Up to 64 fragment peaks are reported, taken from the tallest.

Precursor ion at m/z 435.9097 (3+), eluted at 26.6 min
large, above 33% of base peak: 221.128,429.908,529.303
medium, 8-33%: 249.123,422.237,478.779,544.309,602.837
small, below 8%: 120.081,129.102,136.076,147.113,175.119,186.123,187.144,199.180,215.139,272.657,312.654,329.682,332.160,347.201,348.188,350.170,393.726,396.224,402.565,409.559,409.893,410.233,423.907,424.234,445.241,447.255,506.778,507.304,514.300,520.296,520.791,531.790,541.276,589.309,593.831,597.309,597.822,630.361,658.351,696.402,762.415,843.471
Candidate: TFTLGKNPVNSK - 99%
Formula: C58H96N16O18; Precursor error: -1.2 ppm; Share of listed intensity explained: 90%; Order not fixed by the main ion series: N10-S11
Fragment annotation:
ion	m/z
immonium F	120.081
y1-H2O	129.102
y1	147.113
internal GK	186.123
internal TL-CO	187.144
internal TL	215.139
a2	221.128
b2	249.123
y5²⁺	272.657
y6²⁺	329.682
b3-H2O	332.160
y3	348.188
b3	350.170
y7²⁺	393.726
y8²⁺	422.237
parent-H2O³⁺	429.908
b4-H2O	445.241
y4	447.255
y9²⁺	478.779
y10-H2O²⁺	520.296
y10-NH3²⁺	520.791
y10²⁺	529.303
y5	544.309
y11-H2O²⁺	593.831
y11²⁺	602.837
b6-H2O	630.361
y6	658.351
b7	762.415
y8	843.471

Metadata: Recorded for this sample: run type: standard. Fragmentation was carried out by HCD. The sample consists of synthetic peptides.